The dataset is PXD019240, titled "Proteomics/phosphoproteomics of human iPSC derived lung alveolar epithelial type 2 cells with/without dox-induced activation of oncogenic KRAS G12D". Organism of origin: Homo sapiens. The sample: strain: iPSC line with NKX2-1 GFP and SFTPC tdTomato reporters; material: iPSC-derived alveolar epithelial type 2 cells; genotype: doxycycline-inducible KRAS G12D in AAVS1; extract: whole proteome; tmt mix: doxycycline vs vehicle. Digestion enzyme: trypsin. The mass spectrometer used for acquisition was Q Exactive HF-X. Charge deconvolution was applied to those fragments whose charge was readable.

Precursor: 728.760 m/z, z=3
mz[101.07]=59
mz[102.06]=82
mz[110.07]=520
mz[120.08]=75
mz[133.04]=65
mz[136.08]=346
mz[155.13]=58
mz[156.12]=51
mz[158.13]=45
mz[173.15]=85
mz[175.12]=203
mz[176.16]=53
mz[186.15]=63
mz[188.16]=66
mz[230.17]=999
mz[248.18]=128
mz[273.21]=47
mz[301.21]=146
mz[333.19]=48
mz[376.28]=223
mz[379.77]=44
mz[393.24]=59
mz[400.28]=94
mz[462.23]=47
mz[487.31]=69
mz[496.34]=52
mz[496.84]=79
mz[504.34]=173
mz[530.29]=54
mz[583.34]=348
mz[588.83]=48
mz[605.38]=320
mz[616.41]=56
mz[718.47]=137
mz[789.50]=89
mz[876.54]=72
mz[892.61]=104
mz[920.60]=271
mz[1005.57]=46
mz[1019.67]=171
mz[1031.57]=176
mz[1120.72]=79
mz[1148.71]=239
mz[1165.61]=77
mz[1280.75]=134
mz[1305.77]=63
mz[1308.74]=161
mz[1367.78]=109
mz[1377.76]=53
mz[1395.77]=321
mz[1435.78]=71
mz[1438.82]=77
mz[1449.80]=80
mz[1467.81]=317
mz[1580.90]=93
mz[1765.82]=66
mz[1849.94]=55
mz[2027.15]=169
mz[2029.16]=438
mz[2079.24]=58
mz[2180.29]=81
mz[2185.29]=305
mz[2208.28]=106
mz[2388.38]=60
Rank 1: [TMT6plex]-AVK[TMT6plex]YVEC[Carbamidomethyl]SALTQK[TMT6plex]
Probability: 99%
Formula: C89[13C]12H169N20[15N]3O27S; Calculated mass: 2183.2593 Da; Matched intensity: 51%; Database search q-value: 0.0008; Residues whose order the peaks leave open: K3-Y4
Fragment ions:
mz[101.07]=59 imm(Q)
mz[102.06]=82 imm(E)
mz[110.07]=520 n/a
mz[120.08]=75 n/a
mz[133.04]=65 imm(C(cam))
mz[136.08]=346 imm(Y)
mz[155.13]=58 n/a
mz[156.12]=51 n/a
mz[158.13]=45 n/a
mz[173.15]=85 n/a
mz[175.12]=203 n/a
mz[176.16]=53 n/a
mz[186.15]=63 n/a
mz[188.16]=66 n/a
mz[230.17]=999 whole tag
mz[248.18]=128 n/a
mz[273.21]=47 a1
mz[301.21]=146 b1
mz[333.19]=48 n/a
mz[376.28]=223 y1
mz[379.77]=44 n/a
mz[393.24]=59 n/a
mz[400.28]=94 b2
mz[462.23]=47 n/a
mz[487.31]=69 y2-NH3
mz[496.34]=52 n/a
mz[496.84]=79 n/a
mz[504.34]=173 y2
mz[530.29]=54 n/a
mz[583.34]=348 n/a
mz[588.83]=48 n/a
mz[605.38]=320 y3
mz[616.41]=56 n/a
mz[718.47]=137 y4
mz[789.50]=89 y5
mz[876.54]=72 y6
mz[892.61]=104 a4
mz[920.60]=271 b4
mz[1005.57]=46 n/a
mz[1019.67]=171 b5
mz[1031.57]=176 n/a
mz[1120.72]=79 a6
mz[1148.71]=239 b6
mz[1165.61]=77 y8
mz[1280.75]=134 a7
mz[1305.77]=63 n/a
mz[1308.74]=161 b7
mz[1367.78]=109 a8
mz[1377.76]=53 b8-H2O
mz[1395.77]=321 b8
mz[1435.78]=71 n/a
mz[1438.82]=77 n/a
mz[1449.80]=80 n/a
mz[1467.81]=317 n/a
mz[1580.90]=93 n/a
mz[1765.82]=66 n/a
mz[1849.94]=55 n/a
mz[2027.15]=169 n/a
mz[2029.16]=438 n/a
mz[2079.24]=58 n/a
mz[2180.29]=81 n/a
mz[2185.29]=305 n/a
mz[2208.28]=106 n/a
mz[2388.38]=60 n/a